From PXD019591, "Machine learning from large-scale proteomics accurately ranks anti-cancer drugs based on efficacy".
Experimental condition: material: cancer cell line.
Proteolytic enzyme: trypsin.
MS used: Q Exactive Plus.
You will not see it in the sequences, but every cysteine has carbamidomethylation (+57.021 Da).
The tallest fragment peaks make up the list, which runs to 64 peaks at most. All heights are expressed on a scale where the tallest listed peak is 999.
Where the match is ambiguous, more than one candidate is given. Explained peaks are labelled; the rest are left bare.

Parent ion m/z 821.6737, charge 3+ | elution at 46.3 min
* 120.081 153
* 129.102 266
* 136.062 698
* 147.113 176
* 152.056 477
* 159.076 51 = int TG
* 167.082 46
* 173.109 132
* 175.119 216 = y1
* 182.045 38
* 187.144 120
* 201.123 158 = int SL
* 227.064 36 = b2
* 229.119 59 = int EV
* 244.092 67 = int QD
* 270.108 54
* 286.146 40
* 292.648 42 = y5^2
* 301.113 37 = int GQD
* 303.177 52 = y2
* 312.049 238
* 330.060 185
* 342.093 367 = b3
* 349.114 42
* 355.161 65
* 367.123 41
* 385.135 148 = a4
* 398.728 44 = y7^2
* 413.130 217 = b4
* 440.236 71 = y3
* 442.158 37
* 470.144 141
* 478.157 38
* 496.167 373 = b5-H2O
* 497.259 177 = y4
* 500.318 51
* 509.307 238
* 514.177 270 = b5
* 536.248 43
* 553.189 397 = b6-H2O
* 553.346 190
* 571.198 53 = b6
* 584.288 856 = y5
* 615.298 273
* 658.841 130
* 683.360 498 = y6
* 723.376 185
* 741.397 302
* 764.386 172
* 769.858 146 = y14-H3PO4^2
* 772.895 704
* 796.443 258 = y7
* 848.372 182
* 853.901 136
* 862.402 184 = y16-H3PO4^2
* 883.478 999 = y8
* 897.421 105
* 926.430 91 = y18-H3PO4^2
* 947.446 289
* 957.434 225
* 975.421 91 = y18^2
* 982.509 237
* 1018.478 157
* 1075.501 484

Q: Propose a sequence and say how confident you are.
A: (-17.03)-QDDATGAGQDS(+79.97)ENEVSLVSGHQR [0.98]

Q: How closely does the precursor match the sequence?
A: We calculate m/z 821.6734, so the error is +0.4 ppm.

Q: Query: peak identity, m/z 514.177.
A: Ion b5 is the peak at m/z 514.177: the first 5 residues (QDDAT), charge 1+.